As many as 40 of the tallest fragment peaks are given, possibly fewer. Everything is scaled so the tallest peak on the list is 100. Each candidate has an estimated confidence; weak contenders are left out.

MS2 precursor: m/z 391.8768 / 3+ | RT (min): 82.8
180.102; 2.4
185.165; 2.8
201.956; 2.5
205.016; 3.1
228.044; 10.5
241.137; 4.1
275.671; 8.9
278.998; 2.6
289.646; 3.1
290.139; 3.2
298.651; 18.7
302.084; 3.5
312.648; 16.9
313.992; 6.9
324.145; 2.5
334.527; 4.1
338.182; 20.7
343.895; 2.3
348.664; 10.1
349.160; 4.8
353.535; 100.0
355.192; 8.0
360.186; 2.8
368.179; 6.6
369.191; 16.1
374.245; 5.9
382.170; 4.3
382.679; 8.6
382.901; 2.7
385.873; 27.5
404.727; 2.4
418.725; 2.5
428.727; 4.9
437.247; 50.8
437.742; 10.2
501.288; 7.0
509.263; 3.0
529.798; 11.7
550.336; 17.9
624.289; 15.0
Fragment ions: y2 = 338.182, y3 = 437.247, y4 = 550.336, y4²⁺ = 275.671, y7²⁺ = 501.288, y7³⁺ = 334.527, y8²⁺ = 529.798, y8³⁺ = 353.535, b5 = 624.289, b5²⁺ = 312.648, b6²⁺ = 369.191, b7²⁺ = 418.725, y6-NH3²⁺ = 428.727, b6-H2O²⁺ = 360.186, precursor-H2O³⁺ = 385.873, int WH = 324.145, int GKWH = 509.263
Shortlist: {"DGKWHLVYR": "99%"}
Elemental formula: C55H80N16O13; Matched intensity: 71%; Cleavages seen: 5 of 8; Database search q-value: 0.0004; Organism: Homo sapiens; Measured neutral mass: 1172.609 Da; Residues whose order the peaks leave open: K3-H5, Y8-R9

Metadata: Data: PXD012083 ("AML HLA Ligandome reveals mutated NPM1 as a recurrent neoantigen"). Taxonomy: Homo sapiens. Recorded for this sample: material: peripheral blood mononuclear cells; clinical group: acute myeloid leukemia; extract: HLA-bound peptides (immunoprecipitation). The peptides were not produced by a protease digestion step. Fragmented using CID.